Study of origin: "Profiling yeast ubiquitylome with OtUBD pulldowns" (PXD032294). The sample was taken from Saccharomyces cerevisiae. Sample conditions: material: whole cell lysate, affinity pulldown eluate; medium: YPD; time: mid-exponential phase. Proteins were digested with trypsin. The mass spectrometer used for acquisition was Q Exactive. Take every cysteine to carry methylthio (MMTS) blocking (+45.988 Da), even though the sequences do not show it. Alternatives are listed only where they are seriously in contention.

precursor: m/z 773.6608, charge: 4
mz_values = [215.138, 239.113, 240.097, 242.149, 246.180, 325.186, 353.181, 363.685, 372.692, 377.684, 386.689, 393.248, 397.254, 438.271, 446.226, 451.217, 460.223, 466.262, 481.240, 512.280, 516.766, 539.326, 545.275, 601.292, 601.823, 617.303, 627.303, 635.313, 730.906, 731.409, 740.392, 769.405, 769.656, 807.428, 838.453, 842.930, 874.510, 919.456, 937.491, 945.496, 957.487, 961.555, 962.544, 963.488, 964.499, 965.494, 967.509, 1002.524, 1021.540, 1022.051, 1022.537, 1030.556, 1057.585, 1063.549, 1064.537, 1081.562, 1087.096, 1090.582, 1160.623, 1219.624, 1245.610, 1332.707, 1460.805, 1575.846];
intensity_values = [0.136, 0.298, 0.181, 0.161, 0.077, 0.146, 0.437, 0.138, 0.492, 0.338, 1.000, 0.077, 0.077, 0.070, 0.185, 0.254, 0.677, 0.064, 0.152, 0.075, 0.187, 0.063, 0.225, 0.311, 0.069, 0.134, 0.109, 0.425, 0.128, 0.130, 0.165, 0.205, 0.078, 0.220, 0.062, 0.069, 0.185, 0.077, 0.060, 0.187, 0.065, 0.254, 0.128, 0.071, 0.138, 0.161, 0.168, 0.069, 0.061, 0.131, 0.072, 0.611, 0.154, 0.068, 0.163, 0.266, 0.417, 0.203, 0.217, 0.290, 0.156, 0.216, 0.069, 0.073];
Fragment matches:
246.180 → y2
393.248 → y3
874.510 → y7
961.555 → y8
1090.582 → y9
1219.624 → y10
1332.707 → y11
1460.805 → y12
730.906 → y12^2
1575.846 → y13
945.496 → y16^2
1030.556 → y18^2
1087.096 → y19^2
1160.623 → y20^2
239.113 → b2
481.240 → b4
635.313 → b6
386.689 → b7^2
460.223 → b8^2
516.766 → b9^2
545.275 → b10^2
601.823 → b11^2
1021.540 → y18-18^2
1022.051 → y18-17^2
617.303 → b6-18
377.684 → b7-18^2
451.217 → b8-18^2
769.405 → prec-17^4
731.409 → y12^2 iso1
769.656 → prec-17^4 iso1
Assignment: HTELPGHFIGLNTVDKLEESPLRDFVK, 0.99
Calculated monoisotopic mass: 3090.6138 Da; Cleavages seen: 17 of 26; Protein's organism: Saccharomyces cerevisiae; Precursor neutral mass: 3090.614 Da; Residues whose order the peaks leave open: H1-T2, E3-L4, P5-G6, N12-V14, P21-D24, V26-K27